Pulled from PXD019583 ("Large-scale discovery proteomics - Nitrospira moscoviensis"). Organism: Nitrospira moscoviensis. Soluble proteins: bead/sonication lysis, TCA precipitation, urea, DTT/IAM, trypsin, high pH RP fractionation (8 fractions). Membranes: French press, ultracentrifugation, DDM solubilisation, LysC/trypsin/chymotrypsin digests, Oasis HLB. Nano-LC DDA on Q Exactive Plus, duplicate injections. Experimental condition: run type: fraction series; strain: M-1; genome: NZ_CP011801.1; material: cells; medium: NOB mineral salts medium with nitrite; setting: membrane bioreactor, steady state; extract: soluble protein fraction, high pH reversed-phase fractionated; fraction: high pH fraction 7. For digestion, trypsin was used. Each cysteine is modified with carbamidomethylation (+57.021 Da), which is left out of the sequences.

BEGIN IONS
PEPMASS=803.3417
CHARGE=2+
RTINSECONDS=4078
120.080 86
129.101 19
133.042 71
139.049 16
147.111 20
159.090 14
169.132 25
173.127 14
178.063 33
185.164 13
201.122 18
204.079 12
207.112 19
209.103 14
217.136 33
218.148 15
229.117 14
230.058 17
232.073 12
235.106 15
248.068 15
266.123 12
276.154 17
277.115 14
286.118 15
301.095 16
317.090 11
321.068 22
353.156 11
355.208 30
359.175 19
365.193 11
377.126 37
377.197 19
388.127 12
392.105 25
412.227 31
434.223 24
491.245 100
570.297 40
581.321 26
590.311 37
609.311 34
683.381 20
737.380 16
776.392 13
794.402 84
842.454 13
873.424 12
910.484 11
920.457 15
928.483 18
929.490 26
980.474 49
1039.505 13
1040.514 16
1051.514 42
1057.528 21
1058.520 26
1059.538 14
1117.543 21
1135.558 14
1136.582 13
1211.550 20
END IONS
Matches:
  FSCCAWGFVGGTEK [99%]
Precursor mass error: -3.9 ppm | Share of listed intensity explained: 47% | Bonds covered: 12 of 13 | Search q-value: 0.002 | Organism: Nitrospira moscoviensis | Neutral mass: 1604.669 Da
Assignments: 120.080 immonium F, 129.101 y1-18, 133.042 immonium C(cam), 147.111 y1, 159.090 immonium W, 207.112 a2, 235.106 b2, 276.154 y2, 377.126 b3-18, 377.197 y3, 392.105 int(CCA), 434.223 y4, 491.245 y5, 590.311 y6, 737.380 y7, 776.392 y8-18, 794.402 y8, 980.474 y9, 1051.514 y10, 1211.550 y11